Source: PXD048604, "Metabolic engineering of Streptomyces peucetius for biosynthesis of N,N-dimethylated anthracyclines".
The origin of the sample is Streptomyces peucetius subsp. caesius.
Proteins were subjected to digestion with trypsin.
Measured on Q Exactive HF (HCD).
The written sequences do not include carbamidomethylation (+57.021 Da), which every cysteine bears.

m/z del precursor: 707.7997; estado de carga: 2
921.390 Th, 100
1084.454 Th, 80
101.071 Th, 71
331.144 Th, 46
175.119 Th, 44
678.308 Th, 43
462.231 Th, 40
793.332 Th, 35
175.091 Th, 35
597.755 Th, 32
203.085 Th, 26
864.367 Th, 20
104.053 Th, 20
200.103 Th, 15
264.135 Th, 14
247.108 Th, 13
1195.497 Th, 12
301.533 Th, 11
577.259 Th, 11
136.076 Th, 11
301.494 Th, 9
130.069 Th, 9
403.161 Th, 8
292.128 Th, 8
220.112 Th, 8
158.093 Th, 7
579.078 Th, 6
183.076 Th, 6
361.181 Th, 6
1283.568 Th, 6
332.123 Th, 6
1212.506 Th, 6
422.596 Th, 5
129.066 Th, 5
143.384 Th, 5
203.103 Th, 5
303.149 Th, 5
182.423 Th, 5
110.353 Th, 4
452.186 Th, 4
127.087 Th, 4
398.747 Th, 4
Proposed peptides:
  MAQYGADTDTADR (99%)
PTMs: none | Elemental formula: C56H87N17O24S | Theoretical neutral mass: 1413.5831 Da | Bond coverage: 10 of 12 | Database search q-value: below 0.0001 | Protein: Roadblock/LC7 domain-containing protein (OGH68_12045, A0ABY6I7D1) | Protein positions: 38-50 | Observed mass: 1413.585 Da | Order not shown by the fragments: M1-A2, A11-D12
Assignments: y1 (175.119), y3 (361.181), y4 (462.231), y5 (577.259), y6 (678.308), y7 (793.332), y8 (864.367), y9 (921.390), y10 (1084.454), y11 (1212.506), b2 (203.085), b3 (331.144), y1-17 (158.093), y11-17 (1195.497), y11-18^2 (597.755), a2 (175.091), a3 (303.149), int. GA (129.066), int. AQ (200.103), int. QY-28 (264.135), int. QY (292.128), imm(Q) (101.071), imm(M) (104.053), imm(Y) (136.076)